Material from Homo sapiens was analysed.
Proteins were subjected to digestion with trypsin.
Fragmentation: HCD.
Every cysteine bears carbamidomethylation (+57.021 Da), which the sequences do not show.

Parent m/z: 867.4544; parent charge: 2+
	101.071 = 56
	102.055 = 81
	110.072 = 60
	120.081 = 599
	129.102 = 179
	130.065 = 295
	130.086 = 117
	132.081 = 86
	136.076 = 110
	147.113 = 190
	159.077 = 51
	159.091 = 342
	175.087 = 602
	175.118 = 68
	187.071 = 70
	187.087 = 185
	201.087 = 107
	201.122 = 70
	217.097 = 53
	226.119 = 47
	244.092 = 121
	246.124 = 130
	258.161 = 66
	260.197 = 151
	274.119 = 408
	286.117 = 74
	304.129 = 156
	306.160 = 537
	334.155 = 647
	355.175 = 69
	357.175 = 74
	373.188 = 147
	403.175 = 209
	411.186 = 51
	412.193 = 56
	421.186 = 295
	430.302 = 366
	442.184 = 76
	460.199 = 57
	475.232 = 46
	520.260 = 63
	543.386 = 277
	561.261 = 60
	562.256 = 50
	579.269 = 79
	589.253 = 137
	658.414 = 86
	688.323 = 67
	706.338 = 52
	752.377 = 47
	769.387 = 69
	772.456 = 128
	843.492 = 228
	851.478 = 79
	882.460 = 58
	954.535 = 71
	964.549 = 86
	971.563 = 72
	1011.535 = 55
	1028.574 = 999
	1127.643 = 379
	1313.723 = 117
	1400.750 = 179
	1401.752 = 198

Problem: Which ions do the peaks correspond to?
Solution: 101.071 Q immonium | 120.081 F immonium | 129.102 y1-H2O | 130.086 y1-NH3 | 147.113 y1 | 159.091 W immonium | 246.124 int. WS-CO | 260.197 y2 | 274.119 int. WS | 306.160 a2 | 334.155 b2 | 355.175 int. SWV-H2O | 373.188 int. SWV | 403.175 b3-H2O | 421.186 b3 | 430.302 y4 | 442.184 int. WSW-H2O | 460.199 int. WSW | 543.386 y5 | 589.253 b4-H2O | 658.414 y6 | 688.323 b5-H2O | 706.338 b5 | 772.456 y7 | 843.492 y8 | 1028.574 y10 | 1127.643 y11 | 1313.723 y12 | 1400.750 y13 | 1401.752 y13 isotope

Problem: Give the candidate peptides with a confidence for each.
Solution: FWSWVGQANDIGLLK
Est. probability: 0.99

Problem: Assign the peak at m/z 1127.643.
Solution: m/z 1127.643 represents y11, namely the last 11 residues (VGQANDIGLLK), charge 1+.

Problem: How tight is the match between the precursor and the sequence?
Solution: Taking 867.4541 as the calculated m/z, the error equals +0.3 ppm.

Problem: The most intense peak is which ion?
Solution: Ion: y10. m/z: 1028.574. Corresponds to the last 10 residues (GQANDIGLLK), charge 1+.

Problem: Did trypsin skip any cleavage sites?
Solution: There are none.